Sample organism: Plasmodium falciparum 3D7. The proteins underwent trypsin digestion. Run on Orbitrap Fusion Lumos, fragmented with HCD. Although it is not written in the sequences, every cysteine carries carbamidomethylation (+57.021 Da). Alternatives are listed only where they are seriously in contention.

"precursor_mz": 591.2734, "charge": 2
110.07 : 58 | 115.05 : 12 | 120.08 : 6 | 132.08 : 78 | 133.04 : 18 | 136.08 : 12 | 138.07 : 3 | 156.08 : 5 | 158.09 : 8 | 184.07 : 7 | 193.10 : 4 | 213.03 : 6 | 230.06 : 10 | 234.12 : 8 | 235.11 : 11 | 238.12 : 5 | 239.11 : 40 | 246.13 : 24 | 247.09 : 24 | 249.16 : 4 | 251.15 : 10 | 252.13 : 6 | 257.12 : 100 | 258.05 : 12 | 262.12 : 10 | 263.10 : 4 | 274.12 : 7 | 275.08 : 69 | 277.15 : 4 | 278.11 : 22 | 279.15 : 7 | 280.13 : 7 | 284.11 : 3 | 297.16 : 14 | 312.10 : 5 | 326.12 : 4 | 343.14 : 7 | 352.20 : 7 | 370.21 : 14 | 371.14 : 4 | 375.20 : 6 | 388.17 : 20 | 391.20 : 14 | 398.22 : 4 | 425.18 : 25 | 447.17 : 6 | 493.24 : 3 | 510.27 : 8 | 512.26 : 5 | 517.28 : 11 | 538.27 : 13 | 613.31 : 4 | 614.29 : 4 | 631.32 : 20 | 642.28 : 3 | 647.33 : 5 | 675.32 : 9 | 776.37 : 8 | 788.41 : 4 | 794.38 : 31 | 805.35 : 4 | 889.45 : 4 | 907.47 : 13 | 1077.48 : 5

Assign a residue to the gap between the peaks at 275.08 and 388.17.
Here the gap is 113.09, a match for leucine or isoleucine (L/I) with its residue mass of 113.08.

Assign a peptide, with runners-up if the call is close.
{"NCLYNFIHT": "very high, 99%"}

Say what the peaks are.
immonium H	110.07
immonium F	120.08
immonium C(cam)	133.04
immonium Y	136.08
int. NF-CO	234.12
y(2)-H2O	239.11
int. CL-CO	246.13
a(2)	247.09
int. LY-CO	249.16
int. IH	251.15
y(2)	257.12
b(2)-NH3	258.05
int. NF	262.12
int. CL	274.12
b(2)	275.08
int. LY	277.15
int. YN	278.11
y(3)-H2O	352.20
y(3)	370.21
b(3)-NH3	371.14
int. NFI	375.20
b(3)	388.17
int. LYN	391.20
int. FIH	398.22
int. YNF	425.18
int. NFIH	512.26
y(4)	517.28
int. LYNF	538.27
y(5)-H2O	613.31
y(5)-NH3	614.29
y(5)	631.32
y(6)-H2O	776.37
y(6)	794.38
y(7)-H2O	889.45
y(7)	907.47

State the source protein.
Serine-repeat antigen protein 6 (SERA6, Q9TY96), residues 856 to 864.